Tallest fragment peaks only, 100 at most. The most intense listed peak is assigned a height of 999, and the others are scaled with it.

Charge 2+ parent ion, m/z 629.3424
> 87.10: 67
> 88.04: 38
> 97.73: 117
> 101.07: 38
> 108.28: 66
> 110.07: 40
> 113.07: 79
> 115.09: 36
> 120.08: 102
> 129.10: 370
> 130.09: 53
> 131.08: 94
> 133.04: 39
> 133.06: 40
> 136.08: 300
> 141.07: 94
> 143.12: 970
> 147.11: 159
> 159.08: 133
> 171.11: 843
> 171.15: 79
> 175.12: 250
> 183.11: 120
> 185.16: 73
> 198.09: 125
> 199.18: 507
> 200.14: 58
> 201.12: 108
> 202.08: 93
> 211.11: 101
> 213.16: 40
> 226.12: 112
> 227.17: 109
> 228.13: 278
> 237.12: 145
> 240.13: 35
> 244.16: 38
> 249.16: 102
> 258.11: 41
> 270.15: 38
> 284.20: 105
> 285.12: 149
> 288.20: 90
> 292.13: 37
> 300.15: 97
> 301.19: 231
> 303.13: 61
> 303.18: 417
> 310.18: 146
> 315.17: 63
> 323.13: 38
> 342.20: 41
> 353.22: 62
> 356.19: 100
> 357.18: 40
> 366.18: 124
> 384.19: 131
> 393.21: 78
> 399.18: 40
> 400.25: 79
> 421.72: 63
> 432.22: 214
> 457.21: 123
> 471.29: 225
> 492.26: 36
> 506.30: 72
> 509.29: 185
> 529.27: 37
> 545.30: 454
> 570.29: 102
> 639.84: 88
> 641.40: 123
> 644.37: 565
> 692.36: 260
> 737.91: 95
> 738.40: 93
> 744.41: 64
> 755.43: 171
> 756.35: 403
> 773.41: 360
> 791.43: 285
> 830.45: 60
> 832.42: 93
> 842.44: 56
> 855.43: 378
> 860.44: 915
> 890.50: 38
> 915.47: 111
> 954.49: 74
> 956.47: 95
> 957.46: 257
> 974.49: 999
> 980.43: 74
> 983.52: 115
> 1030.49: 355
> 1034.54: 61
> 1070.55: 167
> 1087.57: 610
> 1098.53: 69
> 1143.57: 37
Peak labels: [(175.12, "y1"), (303.18, "y2"), (432.22, "y3"), (545.30, "y4"), (644.37, "y5"), (773.41, "y6"), (860.44, "y7"), (974.49, "y8"), (1087.57, "y9"), (171.11, "b2"), (284.20, "b3"), (421.72, "y7-H2O++"), (956.47, "y8-H2O"), (957.46, "y8-NH3"), (1070.55, "y9-NH3"), (143.12, "a2"), (185.16, "internal VL-CO"), (200.14, "internal LN-CO"), (202.08, "internal NS"), (213.16, "internal VL"), (228.13, "internal LN"), (258.11, "internal EQ"), (315.17, "internal LNS"), (342.20, "internal EVL"), (101.07, "immonium Q")]
Top candidate: AVLNSEVLEQR
P(correct): 0.99
Mass error: -1.8 ppm | Share of listed intensity explained: 48% | Protein match: Shootin-1 (Shtn1, Q8K2Q9) | Order taken from the database: A1-V2

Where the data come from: Organism of origin: Mus musculus. Recorded for this sample: material: whole brain; genotype: microglia-specific Grb2 knockout (Cx3cr1-Cre Grb2 fl/fl); health: hydrocephalus. The enzyme used for digestion was trypsin. Acquisition: HCD on Q Exactive Plus.